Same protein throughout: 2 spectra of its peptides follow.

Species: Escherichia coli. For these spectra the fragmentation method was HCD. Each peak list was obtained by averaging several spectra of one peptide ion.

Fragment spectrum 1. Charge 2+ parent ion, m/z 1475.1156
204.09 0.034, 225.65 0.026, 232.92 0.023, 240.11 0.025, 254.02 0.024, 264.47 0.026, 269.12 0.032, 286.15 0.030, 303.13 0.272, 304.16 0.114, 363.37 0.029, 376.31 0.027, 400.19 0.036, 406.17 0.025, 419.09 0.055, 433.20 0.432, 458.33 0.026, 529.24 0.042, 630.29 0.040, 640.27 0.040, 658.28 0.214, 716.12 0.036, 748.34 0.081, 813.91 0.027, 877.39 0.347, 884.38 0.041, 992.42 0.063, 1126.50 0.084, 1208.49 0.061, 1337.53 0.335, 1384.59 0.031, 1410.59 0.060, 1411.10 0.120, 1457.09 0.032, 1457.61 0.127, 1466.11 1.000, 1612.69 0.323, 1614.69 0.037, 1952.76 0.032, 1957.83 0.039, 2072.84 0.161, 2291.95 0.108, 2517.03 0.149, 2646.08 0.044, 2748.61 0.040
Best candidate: ERNEEPEIEEEIDESEDETVDEER, 0.99
Peak annotations: 269.12: b2-NH3; 286.15: b2; 304.16: y2; 400.19: b3; 433.20: y3; 529.24: b4; 630.29: a5; 640.27: b5-H2O; 658.28: b5; 748.34: y6; 877.39: y7; 884.38: b7; 992.42: y8; 1126.50: b9; 1208.49: y10; 1337.53: y11; 1384.59: b11; 1410.59: y23++; 1411.10: y23++ isotope; 1466.11: parent-H2O++; 1612.69: b13; 1952.76: y16; 2072.84: b17; 2291.95: y19; 2517.03: b21; 2646.08: b22

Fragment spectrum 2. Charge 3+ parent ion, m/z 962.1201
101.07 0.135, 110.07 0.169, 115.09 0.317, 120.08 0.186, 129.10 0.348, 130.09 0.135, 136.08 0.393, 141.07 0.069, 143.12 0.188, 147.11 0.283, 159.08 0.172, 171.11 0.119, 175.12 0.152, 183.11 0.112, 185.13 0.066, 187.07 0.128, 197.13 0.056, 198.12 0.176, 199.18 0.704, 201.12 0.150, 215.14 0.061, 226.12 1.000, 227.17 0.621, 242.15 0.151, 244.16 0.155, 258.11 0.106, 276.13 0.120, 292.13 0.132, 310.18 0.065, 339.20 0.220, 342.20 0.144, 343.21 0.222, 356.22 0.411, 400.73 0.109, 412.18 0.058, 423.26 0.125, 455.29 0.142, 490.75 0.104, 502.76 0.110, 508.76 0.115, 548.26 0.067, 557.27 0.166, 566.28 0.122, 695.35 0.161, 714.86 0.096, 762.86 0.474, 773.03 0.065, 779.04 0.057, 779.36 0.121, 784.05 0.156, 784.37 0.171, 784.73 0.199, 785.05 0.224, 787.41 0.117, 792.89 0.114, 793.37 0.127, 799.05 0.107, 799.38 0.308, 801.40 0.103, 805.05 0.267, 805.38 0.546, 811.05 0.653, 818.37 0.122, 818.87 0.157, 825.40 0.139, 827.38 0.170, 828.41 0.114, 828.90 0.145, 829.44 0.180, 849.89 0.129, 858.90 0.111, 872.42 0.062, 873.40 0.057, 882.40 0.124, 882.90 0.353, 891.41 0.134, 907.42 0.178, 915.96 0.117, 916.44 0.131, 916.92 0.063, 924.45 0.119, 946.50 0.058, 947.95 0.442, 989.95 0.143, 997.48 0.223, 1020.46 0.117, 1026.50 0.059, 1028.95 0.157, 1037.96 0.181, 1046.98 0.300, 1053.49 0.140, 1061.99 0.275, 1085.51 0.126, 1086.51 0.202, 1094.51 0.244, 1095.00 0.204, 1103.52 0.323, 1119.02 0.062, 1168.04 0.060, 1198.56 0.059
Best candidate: E[-18.0106]RGEPQINFDDIELDDTDDRRPTR, 0.99
Peak annotations: 101.07: Imm-Q; 120.08: Imm-F; 175.12: y1; 276.13: b5++; 343.21: y5++; 400.73: y6++; 508.76: y8++; 557.27: y9-H2O++; 566.28: y9++; 792.89: y13-NH3++; 801.40: y13++; 849.89: y14-H2O++; 858.90: y14++; 907.42: y15-H2O++; 989.95: y16++; 1037.96: y17-H2O++; 1046.98: y17++; 1053.49: b9; 1094.51: y18-H2O++; 1095.00: y18-NH3++; 1103.52: y18++

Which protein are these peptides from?
Cell division protein DamX (damX, P11557).

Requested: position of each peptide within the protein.
ERGEPQINFDDIELDDTDDRRPTR (33-56), ERNEEPEIEEEIDESEDETVDEER (60-83).

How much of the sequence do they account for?
A total of 48 of 428 residues (11%).